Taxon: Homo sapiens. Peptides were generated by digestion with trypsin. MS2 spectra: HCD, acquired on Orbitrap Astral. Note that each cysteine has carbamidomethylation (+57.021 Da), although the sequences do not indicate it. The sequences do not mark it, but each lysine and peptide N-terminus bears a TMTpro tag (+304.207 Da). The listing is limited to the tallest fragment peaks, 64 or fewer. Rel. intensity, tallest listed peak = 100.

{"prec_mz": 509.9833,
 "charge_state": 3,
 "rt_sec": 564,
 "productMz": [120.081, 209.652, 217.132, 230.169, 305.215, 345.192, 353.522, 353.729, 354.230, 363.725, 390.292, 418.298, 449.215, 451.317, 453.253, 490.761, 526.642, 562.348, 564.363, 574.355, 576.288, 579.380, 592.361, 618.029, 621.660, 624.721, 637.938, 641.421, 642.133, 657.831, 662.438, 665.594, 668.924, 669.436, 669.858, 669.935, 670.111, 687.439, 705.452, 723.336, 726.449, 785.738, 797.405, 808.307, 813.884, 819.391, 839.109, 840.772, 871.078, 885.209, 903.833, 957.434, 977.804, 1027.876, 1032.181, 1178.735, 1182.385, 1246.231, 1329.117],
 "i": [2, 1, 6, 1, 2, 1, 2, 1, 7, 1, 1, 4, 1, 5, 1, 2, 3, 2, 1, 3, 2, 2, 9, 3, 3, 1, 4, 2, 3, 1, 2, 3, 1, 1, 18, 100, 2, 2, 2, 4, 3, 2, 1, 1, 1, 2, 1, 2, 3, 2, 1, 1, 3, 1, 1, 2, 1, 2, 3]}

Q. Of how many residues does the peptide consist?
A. A total of 8 residues.

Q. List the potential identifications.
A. LSSLPFQK (prob. 99%)

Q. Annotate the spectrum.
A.
120.081  F immonium
305.215  cleaved tag
363.725  y3^2
418.298  b1
451.317  y1
562.348  y2-17
564.363  a3
574.355  b3-18
579.380  y2
592.361  b3
687.439  b4-18
705.452  b4
726.449  y3

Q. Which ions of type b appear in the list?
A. b1, b3 and b4.

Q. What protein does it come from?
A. Nuclear transport factor 2 (NUTF2, P61970), residues 56 to 63.